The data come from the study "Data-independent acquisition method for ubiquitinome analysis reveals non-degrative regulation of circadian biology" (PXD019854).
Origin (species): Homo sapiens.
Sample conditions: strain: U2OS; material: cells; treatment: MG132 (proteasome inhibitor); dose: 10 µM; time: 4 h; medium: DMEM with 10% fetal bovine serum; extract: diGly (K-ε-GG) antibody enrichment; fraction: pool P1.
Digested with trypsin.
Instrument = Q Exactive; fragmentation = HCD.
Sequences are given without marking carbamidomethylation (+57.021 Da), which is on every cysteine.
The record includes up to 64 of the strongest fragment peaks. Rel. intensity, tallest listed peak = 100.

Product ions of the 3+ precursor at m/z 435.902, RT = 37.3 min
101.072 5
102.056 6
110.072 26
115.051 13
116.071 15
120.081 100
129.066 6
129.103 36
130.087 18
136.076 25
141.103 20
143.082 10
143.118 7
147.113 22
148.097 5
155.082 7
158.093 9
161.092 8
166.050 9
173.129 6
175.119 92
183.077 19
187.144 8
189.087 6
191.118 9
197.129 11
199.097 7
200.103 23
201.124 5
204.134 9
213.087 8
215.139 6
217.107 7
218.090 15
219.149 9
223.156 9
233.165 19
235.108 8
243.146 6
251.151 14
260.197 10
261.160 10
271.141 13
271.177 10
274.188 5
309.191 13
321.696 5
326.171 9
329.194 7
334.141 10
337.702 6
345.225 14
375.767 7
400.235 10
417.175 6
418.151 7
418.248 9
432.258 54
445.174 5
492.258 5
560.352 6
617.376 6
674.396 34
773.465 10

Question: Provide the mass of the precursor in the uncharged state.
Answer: From (m/z − 1.00728) × 3 we get 1304.684 Da.

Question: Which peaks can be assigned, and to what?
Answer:
175.119 → y(1)
274.188 → y(2)
345.225 → y(3)
432.258 → y(4)
674.396 → y(5)
337.702 → y(5)^2
773.465 → y(6)
200.103 → b(2)
271.141 → b(3)
158.093 → y(1)-NH3
183.077 → b(2)-NH3
243.146 → a(3)
334.141 → ADF internal
101.072 → Imm-Q
120.081 → Imm-F

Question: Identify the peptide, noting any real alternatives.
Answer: AQADFVK[GG]SAVR
Reliability: very strong, 99%

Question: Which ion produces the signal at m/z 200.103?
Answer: m/z 200.103 is labelled b(2), which refers to the first 2 residues (AQ), charge 1+.

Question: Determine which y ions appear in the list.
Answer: y1, y2, y3, y4, y5 and y6.

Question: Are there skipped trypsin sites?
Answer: No.

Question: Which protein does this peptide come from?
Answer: Leucine-rich repeat and WD repeat-containing protein 1 (LRWD1, Q9UFC0), residues 165 to 175.